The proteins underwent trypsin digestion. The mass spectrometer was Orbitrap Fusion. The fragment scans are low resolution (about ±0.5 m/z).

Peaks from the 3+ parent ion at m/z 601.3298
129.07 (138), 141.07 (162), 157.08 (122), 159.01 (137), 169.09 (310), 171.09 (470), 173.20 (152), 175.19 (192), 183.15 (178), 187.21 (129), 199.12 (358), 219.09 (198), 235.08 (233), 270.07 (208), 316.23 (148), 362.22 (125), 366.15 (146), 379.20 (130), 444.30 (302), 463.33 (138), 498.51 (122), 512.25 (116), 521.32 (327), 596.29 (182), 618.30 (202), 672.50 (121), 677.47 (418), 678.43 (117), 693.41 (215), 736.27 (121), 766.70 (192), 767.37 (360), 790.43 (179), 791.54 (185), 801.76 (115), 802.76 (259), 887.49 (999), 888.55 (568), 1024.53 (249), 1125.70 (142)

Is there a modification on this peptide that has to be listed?
No, none.

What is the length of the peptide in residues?
A total of 17 residues.

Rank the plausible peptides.
- TPAFFLTHPLGVAAFGR (confidence 99%)

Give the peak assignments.
y1-H2O at 157.08 | a2 at 171.09 | y1 at 175.19 | b2 at 199.12 | b3 at 270.07 | y3-NH3 at 362.22 | y3 at 379.20 | y9^2+ at 444.30 | y5 at 521.32 | y7 or b6 at 677.47 | y13^2+ at 693.41 | y14^2+ at 767.37 | y8 at 790.43 | y15^2+ at 802.76 | y9 at 887.49 | y9 iso1 at 888.55 | y10 at 1024.53 | y11 or b10 at 1125.70

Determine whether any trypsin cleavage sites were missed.
Missed cleavages: none.

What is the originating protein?
Major membrane protein I (MMP-I) (MSMEI_4424, I7FQA7), residues 175 to 191.